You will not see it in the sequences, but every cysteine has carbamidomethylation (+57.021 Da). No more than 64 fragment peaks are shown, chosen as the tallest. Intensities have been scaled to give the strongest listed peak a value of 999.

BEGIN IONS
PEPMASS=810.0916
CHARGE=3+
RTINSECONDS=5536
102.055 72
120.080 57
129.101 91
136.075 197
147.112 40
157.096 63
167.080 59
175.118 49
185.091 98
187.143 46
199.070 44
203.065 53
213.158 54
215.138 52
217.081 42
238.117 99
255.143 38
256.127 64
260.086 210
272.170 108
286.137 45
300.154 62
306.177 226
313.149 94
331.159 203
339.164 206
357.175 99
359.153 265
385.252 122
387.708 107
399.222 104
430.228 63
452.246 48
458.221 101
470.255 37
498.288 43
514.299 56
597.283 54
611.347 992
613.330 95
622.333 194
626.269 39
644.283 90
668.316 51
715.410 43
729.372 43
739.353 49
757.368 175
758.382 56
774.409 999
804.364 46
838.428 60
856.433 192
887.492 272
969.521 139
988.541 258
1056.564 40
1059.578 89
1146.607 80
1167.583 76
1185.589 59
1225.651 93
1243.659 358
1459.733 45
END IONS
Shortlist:
#1 SDGVVGELVLSEPSATIYPELPR | 0.99
PTMs: none
Chemical formula: C108H174N26O37
Calculated monoisotopic mass: 2427.2533 Da
Error: -0.1 ppm
Share of listed intensity explained: 90%
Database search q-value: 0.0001
Taxon: Marchantia polymorpha
Order not fixed by the main ion series: S1-D2, G6-E7, S11-E12
Marked peaks: 102.06: immonium E, 129.10: internal-GV-CO, 136.08: immonium Y, 157.10: internal-GV, 167.08: internal-PS-H2O, 175.12: y1, 185.09: internal-PS, 187.14: internal-TI-CO, 199.07: internal-SE-H2O, 203.07: b2, 213.16: internal-LV, 215.14: internal-TI, 217.08: internal-SE, 238.12: internal-PSA-H2O, 255.14: y2-NH3, 256.13: internal-PSA, 260.09: b3, 272.17: y2, 286.14: internal-VGE, 300.15: internal-GEL, 306.18: y5++, 331.16: a4, 357.18: internal-PSAT, 359.15: b4, 385.25: y3, 387.71: y6++, 399.22: internal-VGEL, 430.23: a5, 458.22: b5, 470.26: internal-PSATI, 514.30: y4, 611.35: y5, 613.33: y11-H2O++, 622.33: y11++, 626.27: b7-H2O, 644.28: b7, 729.37: a8, 739.35: b8-H2O, 757.37: b8, 774.41: y6, 838.43: b9-H2O, 856.43: b9, 887.49: y7, 969.52: b10, 988.54: y8, 1059.58: y9, 1146.61: y10, 1167.58: b12-H2O, 1185.59: b12, 1225.65: y11-H2O, 1243.66: y11, 1459.73: y13

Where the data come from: The biological source of the sample is Marchantia polymorpha. Recorded for this sample: run type: fraction series; material: thallus with rhizoids; pooled conditions: Tak-1, Tak-2, Mpfer-1, Mpmri-1; extract: strong cation exchange fractionation; fraction: SCX fraction 5. Proteins were proteolysed with trypsin. The peptide ions were fragmented by HCD; the mass spectrometer was Q Exactive Plus.